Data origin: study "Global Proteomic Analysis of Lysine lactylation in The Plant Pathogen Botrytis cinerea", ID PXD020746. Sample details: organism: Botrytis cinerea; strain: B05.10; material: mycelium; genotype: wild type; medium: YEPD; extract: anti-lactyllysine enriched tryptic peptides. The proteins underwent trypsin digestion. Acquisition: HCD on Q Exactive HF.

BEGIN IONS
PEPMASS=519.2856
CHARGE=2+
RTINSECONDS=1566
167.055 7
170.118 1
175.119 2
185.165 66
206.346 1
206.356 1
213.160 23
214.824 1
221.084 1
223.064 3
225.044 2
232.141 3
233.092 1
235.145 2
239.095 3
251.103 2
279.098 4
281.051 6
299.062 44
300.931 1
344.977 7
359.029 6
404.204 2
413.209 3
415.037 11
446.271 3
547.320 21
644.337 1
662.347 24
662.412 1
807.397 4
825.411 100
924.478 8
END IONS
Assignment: LVYDTK(hib)GR (prob. 90%)
Modifications: hydroxyisobutyrylation on K6 | Monoisotopic mass: 1036.5553 Da | Precursor mass error: +1.3 ppm | Observed mass: 1036.557 Da | Order not fixed by the main ion series: none
Fragment assignments: y1 = 175.119 | y2 = 232.141 | y3 = 446.271 | y4 = 547.320 | y5 = 662.347 | y6 = 825.411 | y6 2+ = 413.209 | y7 = 924.478 | b2 = 213.160 | y5-H2O = 644.337 | y6-H2O = 807.397 | y6-H2O 2+ = 404.204 | a2 = 185.165 | int. YD-CO = 251.103 | int. YD = 279.098